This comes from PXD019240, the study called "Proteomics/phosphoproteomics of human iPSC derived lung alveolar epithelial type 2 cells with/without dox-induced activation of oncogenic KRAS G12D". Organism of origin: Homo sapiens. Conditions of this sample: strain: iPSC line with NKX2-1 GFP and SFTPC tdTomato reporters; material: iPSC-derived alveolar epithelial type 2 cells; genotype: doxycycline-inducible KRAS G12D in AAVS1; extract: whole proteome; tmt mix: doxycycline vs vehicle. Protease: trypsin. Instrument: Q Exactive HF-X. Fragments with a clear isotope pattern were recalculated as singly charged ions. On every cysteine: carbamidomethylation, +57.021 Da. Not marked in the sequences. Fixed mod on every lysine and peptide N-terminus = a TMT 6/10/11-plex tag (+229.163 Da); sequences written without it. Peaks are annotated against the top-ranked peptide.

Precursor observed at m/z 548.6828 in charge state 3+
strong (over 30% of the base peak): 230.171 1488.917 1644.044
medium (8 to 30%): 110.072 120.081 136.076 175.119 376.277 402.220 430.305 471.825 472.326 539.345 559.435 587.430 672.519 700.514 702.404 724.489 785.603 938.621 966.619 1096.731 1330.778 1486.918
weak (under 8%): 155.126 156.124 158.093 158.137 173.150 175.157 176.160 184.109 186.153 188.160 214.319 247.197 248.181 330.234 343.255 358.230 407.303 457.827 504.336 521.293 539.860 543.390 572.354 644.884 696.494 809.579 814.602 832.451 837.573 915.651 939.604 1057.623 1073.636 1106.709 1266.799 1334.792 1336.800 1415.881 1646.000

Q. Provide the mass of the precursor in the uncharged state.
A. Using (m/z − 1.00728) × 3, the mass is 1643.027 Da.

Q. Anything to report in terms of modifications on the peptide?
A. No modification to report.

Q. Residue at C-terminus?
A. K, that is, lysine.

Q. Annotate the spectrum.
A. y1 376.28, y2 539.35, y3 702.40, y6 1057.62, b1 587.43, b2 700.51, b3++ 407.30, b4++ 471.83, a1 559.44, a2 672.52, a3 785.60, prec 1644.04, Imm-Y 136.08, intact tag 230.17

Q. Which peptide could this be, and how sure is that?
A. {"KLIEYYK": 0.99}

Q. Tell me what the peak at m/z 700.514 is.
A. m/z 700.514 is due to b2, that is, the first 2 residues (KL), charge 1+.